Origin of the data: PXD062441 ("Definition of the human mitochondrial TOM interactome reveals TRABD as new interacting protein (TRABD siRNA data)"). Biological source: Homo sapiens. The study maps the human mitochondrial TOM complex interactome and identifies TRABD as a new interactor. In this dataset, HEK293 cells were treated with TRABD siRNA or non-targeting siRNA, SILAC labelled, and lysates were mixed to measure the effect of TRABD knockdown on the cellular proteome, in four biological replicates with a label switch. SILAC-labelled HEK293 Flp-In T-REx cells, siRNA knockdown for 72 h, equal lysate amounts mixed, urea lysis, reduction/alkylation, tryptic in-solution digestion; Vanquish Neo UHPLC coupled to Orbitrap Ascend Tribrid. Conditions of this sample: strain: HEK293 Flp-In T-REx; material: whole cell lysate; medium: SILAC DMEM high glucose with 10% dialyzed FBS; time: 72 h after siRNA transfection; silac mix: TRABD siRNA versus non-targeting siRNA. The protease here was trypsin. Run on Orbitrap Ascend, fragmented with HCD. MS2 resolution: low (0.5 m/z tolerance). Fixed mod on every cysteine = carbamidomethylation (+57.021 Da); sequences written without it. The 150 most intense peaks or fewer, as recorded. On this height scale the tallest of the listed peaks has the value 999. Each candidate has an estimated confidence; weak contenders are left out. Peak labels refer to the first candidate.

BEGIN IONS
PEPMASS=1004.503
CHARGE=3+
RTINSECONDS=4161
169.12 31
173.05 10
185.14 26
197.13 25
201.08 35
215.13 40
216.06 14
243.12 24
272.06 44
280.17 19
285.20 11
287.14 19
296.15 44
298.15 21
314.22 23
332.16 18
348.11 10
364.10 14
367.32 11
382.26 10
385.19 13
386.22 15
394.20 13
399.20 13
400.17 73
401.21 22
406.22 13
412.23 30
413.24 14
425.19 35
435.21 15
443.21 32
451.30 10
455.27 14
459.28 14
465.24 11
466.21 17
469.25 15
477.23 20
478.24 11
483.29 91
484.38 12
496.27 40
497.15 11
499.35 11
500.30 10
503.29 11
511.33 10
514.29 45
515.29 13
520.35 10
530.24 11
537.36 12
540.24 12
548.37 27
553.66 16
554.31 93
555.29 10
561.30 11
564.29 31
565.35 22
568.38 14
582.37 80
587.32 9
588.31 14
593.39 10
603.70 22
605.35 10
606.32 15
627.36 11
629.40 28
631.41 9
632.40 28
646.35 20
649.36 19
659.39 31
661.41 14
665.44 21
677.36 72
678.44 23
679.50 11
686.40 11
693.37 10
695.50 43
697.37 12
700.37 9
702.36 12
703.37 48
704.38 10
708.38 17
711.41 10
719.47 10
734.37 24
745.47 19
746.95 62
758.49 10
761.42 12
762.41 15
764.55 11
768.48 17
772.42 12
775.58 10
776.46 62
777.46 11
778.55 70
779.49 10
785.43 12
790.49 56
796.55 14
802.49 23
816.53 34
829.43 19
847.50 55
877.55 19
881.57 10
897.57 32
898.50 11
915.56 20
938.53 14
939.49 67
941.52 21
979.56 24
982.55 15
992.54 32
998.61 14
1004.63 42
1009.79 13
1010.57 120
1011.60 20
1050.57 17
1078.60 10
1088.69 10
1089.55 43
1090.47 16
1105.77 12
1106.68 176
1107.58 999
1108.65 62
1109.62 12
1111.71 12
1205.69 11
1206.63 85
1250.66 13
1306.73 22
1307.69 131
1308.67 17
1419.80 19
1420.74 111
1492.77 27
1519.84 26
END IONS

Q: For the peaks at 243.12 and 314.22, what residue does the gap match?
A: They sit 71.10 apart, and that matches alanine (A) (residue mass 71.04).

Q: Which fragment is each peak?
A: y(9) or b(10) 1107.58; y(11) or b(12) 1307.69; b(9) or y(8) 1010.57; y(12) 1420.74; y(9)++ or b(10)++ 554.31; y(10) or b(11) 1206.63; y(3) 400.17; b(6) 677.36; y(7) 939.49; b(14)++ 746.95; y(6) 776.46; b(7) 790.49; b(8) 847.50; b(5) 514.29; a(2) 215.13; b(5)-H2O 496.27; b(4)-H2O 425.19; b(4) 443.21; b(6)-H2O 659.39; y(5) 629.40; b(14) 1492.77; y(13) 1519.84; y(1) 185.14; b(2) 243.12; b(3) 314.22; b(6) iso1 678.44; y(3) iso1 401.21; b(24)++ 1306.73; b(5)-H2O iso1 497.15; y(6) iso1 777.46

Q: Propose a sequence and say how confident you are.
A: EIAEAYLGYPVTNAVITVPAYFNDSQR(+10) (high, 99%)

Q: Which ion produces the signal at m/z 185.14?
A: m/z 185.14 is labelled y(1), which refers to the last residue (R), charge 1+.

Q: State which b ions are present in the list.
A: b2, b3, b4, b5, b6, b7, b8, b14 and b24.